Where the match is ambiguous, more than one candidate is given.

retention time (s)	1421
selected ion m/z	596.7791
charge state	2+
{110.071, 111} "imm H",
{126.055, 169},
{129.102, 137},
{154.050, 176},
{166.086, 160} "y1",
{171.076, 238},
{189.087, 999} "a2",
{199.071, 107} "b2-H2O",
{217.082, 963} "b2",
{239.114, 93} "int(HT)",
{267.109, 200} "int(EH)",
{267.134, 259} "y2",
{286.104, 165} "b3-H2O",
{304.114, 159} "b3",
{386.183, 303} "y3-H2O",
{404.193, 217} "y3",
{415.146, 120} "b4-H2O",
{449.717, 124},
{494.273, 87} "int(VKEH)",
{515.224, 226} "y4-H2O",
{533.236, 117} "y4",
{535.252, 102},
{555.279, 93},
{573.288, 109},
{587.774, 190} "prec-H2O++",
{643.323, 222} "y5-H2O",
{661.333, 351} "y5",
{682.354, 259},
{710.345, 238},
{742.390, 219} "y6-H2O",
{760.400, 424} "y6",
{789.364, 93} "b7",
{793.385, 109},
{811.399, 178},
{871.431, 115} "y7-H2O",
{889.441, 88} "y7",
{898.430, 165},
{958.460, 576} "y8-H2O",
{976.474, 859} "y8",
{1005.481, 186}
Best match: SESEVKEHTF 99%
Calculated monoisotopic mass: 1191.5408 Da
Precursor mass error: +2.4 ppm
Cleavages seen: 8 of 9
Taxon: Homo sapiens
Precursor neutral mass: 1191.544 Da
Residues the ladder does not order: S1-E2

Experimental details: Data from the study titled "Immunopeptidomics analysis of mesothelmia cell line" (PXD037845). In terms of species, the sample is from Homo sapiens. Enzyme field: none; sample not digested. The data come from Orbitrap Fusion.